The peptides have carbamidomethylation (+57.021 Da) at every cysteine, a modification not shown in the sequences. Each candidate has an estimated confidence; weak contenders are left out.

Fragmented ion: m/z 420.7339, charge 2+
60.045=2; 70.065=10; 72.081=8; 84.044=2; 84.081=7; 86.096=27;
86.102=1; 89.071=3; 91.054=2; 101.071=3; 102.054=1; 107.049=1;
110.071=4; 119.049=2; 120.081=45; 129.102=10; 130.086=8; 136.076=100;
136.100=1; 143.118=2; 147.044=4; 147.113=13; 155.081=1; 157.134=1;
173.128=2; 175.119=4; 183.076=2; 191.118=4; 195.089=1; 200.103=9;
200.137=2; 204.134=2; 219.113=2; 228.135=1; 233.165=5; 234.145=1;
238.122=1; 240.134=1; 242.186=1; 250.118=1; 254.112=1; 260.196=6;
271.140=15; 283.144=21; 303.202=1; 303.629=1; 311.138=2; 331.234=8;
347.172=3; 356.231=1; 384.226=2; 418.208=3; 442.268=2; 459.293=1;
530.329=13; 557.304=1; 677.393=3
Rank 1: YFAQALK
ID confidence: firm, 99%
Modified residues: none
Formula: C41H61N9O10
Theoretical neutral mass: 839.4541 Da
Precursor error: -1.1 ppm
Intensity explained: 81%
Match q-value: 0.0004
From protein: ER membrane protein complex subunit 2 (EMC2, Q15006)
Neutral mass: 839.453 Da
Order taken from the database: none
Peaks accounted for: 147.113: y1 | 260.196: y2 | 331.234: y3 | 459.293: y4 | 530.329: y5 | 677.393: y6 | 311.138: b2 | 129.102: y1-H2O | 130.086: y1-NH3 | 242.186: y2-H2O | 442.268: y4-NH3 | 283.144: a2 | 191.118: int(FA-CO) | 200.103: int(AQ) | 219.113: int(FA) | 271.140: int(AQA) | 347.172: int(FAQ) | 384.226: int(AQAL) | 418.208: int(FAQA) | 84.044: Imm-Q-NH3 | 84.081: Imm-K-NH3 | 86.096: Imm-L/I | 101.071: Imm-Q | 120.081: Imm-F | 136.076: Imm-Y

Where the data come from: The study's record names Caenorhabditis elegans and Homo sapiens. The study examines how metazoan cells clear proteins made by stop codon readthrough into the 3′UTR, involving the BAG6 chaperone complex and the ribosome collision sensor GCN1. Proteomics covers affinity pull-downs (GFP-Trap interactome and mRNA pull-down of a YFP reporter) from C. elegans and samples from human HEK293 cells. The peptides come from proteins digested with trypsin. Instrument: Q Exactive HF (fragmentation by HCD).